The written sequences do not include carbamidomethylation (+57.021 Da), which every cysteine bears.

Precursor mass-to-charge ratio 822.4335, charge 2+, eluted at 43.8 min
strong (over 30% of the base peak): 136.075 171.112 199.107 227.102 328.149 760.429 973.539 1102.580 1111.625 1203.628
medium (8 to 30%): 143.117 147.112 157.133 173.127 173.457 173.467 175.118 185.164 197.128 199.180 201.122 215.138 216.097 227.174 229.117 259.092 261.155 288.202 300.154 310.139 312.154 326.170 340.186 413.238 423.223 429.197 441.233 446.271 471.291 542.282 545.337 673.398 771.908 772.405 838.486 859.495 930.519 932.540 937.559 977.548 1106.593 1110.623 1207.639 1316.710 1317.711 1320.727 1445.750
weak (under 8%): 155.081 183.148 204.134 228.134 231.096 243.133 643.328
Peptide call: TPEITENVSQVSALR (0.99)
Elemental formula: C69H118N20O26
Theoretical neutral mass: 1642.8526 Da
Precursor error: -0.1 ppm
Intensity explained: 64%
Backbone bonds with an ion: 13 of 14
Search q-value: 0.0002
Observed mass: 1642.852 Da
Matched peaks: 171.112 a2, 175.118 y1, 197.128 internal IT-18, 199.107 b2, 215.138 internal IT, 216.097 internal SQ, 227.102 internal PE, 228.134 internal QV, 231.096 internal TE, 243.133 internal EI, 288.202 y2, 300.154 a3, 310.139 b3-18, 328.149 b3, 340.186 internal PEI, 413.238 a4, 423.223 b4-18, 441.233 b4, 446.271 y4, 542.282 b5, 545.337 y5, 673.398 y6, 760.429 y7, 771.908 y14^2, 772.405 y14^2+i, 859.495 y8, 973.539 y9, 1102.580 y10, 1203.628 y11, 1316.710 y12, 1317.711 y12+i, 1445.750 y13

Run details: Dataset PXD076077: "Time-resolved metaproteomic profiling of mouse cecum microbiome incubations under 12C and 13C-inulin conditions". Peptides were generated by digestion with trypsin. Spectra were recorded on Orbitrap Fusion using HCD fragmentation.